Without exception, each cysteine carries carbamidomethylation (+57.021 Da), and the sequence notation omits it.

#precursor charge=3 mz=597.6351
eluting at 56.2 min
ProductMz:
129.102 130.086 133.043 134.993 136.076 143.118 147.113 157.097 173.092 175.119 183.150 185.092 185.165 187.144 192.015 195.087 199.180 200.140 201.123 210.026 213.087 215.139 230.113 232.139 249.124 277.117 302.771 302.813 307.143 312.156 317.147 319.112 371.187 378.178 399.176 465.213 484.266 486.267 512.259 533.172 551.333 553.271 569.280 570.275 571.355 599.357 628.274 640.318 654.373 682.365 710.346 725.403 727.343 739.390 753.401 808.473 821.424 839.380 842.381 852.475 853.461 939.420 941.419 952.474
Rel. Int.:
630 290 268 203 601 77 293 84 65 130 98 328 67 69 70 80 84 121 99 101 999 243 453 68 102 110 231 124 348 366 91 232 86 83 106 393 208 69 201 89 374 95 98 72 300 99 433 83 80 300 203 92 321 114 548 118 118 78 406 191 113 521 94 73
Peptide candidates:
1. GFGHIGIAVPDVYSACK - 0.99
Molecular formula: C81H123N21O23S | Theoretical neutral mass: 1789.8821 Da | Mass error: +0.7 ppm | Matched intensity: 52% | Protein's organism: Homo sapiens | Measured neutral mass: 1789.883 Da
Identified fragments: 129.102 -> y1-H2O, 136.076 -> Y immonium, 753.401 -> b8, 939.420 -> y8, 628.274 -> y5, 842.381 -> y7, 465.213 -> y4, 312.156 -> internal VPD, 307.143 -> y2, 727.343 -> y6, 682.365 -> b7, 147.113 -> y1, 130.086 -> y1-NH3, 133.043 -> C(cam) immonium, 484.266 -> a5, 512.259 -> b5, 852.475 -> b9, 399.176 -> b4, 569.280 -> b6, 725.403 -> a8, 378.178 -> y3, 640.318 -> y12^2+, 654.373 -> a7

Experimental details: Sample source (organism): Homo sapiens. Guanidine extraction, ethanol precipitation, deglycosylation with PNGase F in 18O-water, reduction and alkylation, Trypsin/LysC digestion, C18 cleanup; nanoLC (EASY-Spray C18, 50 cm, 120 min) on Q Exactive HF, DDA top-15 HCD, label-free. Conditions of this sample: material: left anterior descending coronary artery, distal segment. The proteins were cleaved with trypsin. Spectra were acquired by HCD fragmentation; the instrument was Q Exactive HF.